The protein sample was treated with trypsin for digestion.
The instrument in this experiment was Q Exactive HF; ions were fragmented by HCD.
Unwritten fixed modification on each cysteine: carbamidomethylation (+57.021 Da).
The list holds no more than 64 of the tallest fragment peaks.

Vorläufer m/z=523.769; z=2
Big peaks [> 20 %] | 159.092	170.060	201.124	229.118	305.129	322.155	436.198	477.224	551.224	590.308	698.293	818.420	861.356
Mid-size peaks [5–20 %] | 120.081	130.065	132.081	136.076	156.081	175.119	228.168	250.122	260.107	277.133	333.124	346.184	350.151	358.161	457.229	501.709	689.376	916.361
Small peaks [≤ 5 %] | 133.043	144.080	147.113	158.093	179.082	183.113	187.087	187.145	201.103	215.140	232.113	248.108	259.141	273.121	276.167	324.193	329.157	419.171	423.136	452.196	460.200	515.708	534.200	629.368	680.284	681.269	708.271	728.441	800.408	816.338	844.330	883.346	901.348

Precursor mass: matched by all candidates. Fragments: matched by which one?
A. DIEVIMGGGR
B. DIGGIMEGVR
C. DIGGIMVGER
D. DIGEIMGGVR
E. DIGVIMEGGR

Choice A, DIEVIMGGGR. Count the b and y ions that match: 9 for A, 3 for B, 3 for C, 3 for D and 3 for E.

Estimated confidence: 99%
Peak annotations:
y1-NH3 158.09
y1 175.12
a2 201.12
b2 229.12
y4-NH3 329.16
y4 346.18
b3 358.16
b4 457.23
y5-NH3 460.20
y5 477.22
y6 590.31
y7 689.38
y8-H2O 800.41
y8 818.42
Probably co-isolated: WYFDCTR (2+), giving y2 276.17, b2 350.15, y3 436.20, y4 551.22, y5 698.29, y6 861.36